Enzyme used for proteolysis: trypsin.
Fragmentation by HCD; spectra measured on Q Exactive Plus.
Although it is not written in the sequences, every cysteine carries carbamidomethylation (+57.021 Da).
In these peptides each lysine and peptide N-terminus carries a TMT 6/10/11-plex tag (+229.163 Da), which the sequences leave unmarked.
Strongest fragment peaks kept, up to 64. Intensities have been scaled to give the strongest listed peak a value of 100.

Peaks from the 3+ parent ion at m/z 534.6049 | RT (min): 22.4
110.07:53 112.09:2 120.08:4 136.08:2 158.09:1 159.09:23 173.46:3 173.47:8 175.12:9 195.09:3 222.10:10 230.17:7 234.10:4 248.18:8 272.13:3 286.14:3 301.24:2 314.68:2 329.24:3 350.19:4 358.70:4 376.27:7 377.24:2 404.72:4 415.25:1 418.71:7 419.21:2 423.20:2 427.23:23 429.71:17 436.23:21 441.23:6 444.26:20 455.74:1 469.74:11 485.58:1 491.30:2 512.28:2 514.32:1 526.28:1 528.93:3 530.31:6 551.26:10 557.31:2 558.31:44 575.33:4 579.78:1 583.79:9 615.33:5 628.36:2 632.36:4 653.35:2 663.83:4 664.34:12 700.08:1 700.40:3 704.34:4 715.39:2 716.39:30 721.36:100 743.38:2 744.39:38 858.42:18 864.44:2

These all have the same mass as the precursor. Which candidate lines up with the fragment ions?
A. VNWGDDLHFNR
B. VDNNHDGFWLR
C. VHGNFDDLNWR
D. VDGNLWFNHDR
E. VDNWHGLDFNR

E; VDNWHGLDFNR. b and y ions matched to peaks: 4 for A, 5 for B, 2 for C, 6 for D and 16 for E.

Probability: 0.99
Peak identities: 110.07: immonium H; 112.09: immonium R-NH3; 120.08: immonium F; 158.09: y1-NH3; 159.09: immonium W; 175.12: y1; 195.09: internal HG; 230.17: whole tag; 272.13: y2-NH3; 286.14: internal GLD; 301.24: a1; 329.24: b1; 419.21: y3-NH3; 423.20: internal HGLD; 429.71: y7^2; 436.23: y3; 441.23: b5^2; 444.26: b2; 469.74: b6^2; 526.28: b7^2; 528.93: p-NH3^3; 530.31: a3; 551.26: y4; 558.31: b3; 579.78: y9^2; 583.79: b8^2; 664.34: y5; 704.34: y6-NH3; 716.39: a4; 721.36: y6; 744.39: b4; 858.42: y7